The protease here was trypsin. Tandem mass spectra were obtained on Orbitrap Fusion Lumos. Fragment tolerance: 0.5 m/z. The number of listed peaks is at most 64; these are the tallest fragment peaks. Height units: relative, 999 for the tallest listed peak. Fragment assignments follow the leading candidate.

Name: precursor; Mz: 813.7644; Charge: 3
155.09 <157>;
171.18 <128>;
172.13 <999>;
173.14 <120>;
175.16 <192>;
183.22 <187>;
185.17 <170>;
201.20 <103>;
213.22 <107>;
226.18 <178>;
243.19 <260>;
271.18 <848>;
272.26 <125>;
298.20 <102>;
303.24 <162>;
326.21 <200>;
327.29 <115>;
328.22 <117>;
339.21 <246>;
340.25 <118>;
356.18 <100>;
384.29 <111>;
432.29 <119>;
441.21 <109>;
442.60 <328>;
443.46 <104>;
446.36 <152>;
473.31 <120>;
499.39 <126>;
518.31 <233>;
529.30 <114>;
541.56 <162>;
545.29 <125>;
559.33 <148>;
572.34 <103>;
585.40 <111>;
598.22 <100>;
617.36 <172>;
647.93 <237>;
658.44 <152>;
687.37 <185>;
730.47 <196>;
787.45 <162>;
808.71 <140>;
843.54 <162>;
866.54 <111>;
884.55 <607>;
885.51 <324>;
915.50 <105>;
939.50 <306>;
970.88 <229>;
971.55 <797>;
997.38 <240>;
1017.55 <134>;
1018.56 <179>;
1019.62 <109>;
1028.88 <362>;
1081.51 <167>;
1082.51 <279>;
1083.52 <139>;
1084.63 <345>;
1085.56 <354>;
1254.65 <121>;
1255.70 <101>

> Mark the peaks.
175.16	y(1)+ +R
303.24	y(2)+ +K
432.29	y(3)+ +E
545.29	y(4)+ +L
658.44	y(5)+ +L
787.45	y(6)+ +E
884.55	y(7)+ +P
1084.63	y(9)+ +SL
1254.65	y(11)+ +GI
808.71	y(14)++ +M(+15.99)VD
1028.88	y(18)++
1085.56	y(19)++ +I
172.13	b(2)+ +GN
271.18	b(3)+ +V
384.29	b(4)+ +I
155.09	b(2)-NH3+
243.19	a(3)+
499.39	y(8)++ or b(5)+
885.51	y(7)+ M+1
1255.70	y(11)+ M+1

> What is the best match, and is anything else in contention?
GNVIDPLDM(+15.99)VDGISLPELLEKR (near certain)

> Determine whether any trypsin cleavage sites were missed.
1 altogether: after K21.

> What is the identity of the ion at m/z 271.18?
m/z 271.18 = b(3)+; the first 3 residues (GNV), charge 1+.

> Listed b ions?
b2, b3 and b4.